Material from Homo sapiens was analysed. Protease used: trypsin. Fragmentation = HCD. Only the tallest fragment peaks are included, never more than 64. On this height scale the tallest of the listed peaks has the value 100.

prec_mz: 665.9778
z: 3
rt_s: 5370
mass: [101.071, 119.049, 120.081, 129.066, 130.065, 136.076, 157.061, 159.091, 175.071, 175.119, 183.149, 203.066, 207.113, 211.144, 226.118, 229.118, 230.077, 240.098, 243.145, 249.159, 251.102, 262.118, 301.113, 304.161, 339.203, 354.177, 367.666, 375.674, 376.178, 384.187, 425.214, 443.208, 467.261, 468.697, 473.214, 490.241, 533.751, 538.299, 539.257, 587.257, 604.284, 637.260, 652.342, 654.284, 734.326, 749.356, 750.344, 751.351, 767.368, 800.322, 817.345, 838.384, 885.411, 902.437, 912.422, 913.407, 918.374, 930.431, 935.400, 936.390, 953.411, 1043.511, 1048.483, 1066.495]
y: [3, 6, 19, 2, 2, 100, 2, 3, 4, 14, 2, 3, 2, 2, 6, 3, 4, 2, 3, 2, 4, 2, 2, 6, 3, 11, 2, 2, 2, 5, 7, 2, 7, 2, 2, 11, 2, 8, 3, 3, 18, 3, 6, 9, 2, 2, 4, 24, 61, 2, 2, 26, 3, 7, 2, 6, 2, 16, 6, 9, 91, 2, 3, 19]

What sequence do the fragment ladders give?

Converting the precursor at m/z 665.9778 (3+) to neutral mass gives 1994.912 Da.

Reading from the C-terminal end, the y series starts at water plus a proton (19.018):
y1 175.119: +156.101 = R
y2 304.161: +129.042 = E
y3 490.241: +186.080 = W
y4 604.284: +114.043 = N
y5 751.351: +147.067 = F
y6 838.384: +87.033 = S
y7 953.411: +115.027 = tentatively D
y8 1066.495: +113.084 = L/I
From the end of the y ladder to the whole peptide (MH+): 929.42 = a gap that this step does not resolve

b-ion series, N-terminus onward, starting at 1.007 (a proton):
b2 211.144: +210.137 = tentatively L/I + P, order unknown
b3 339.203: +128.059 = Q
b4 467.261: +128.058 = Q
b5 538.299: +71.038 = A
b6 652.342: +114.043 = N
b7 767.368: +115.026 = D
b8 930.431: +163.063 = Y
b9 1043.511: +113.080 = L/I

These steps get as far as <gap 210.137>QQANDYL<gap 115.027>SFNWER, leaving the gaps open. L is written for L/I.

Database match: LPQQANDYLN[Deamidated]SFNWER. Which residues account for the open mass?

- LP: calculated 210.137, observed 210.137
- N[Deamidated]: calculated 115.027, observed 115.027
Whole peptide: calculated 1994.912 Da, measured 1994.912.

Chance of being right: 99%
Interpreted peaks:
- 101.071: immonium Q
- 120.081: immonium F
- 136.076: immonium Y
- 159.091: immonium W
- 175.071: int. N[Deamidated]S-CO
- 175.119: y1
- 183.149: a2
- 203.066: int. N[Deamidated]S
- 211.144: b2
- 226.118: int. PQ
- 229.118: int. LN[Deamidated]
- 230.077: int. ND
- 262.118: int. FN
- 301.113: int. AND
- 304.161: y2
- 339.203: b3
- 354.177: int. PQQ
- 367.666: y5-NH3^2+
- 376.178: y5^2+
- 425.214: int. PQQA
- 467.261: b4
- 468.697: y7-NH3^2+
- 473.214: y3-NH3
- 490.241: y3
- 533.751: y8^2+
- 538.299: b5
- 539.257: int. PQQAN
- 587.257: y4-NH3
- 604.284: y4
- 652.342: b6
- 654.284: int. PQQAND
- 734.326: y5-NH3
- 749.356: b7-H2O
- 750.344: b7-NH3
- 751.351: y5
- 767.368: b7
- 838.384: y6
- 902.437: a8
- 912.422: b8-H2O
- 913.407: b8-NH3
- 930.431: b8
- 935.400: y7-H2O
- 936.390: y7-NH3
- 953.411: y7
- 1043.511: b9
- 1048.483: y8-H2O
- 1066.495: y8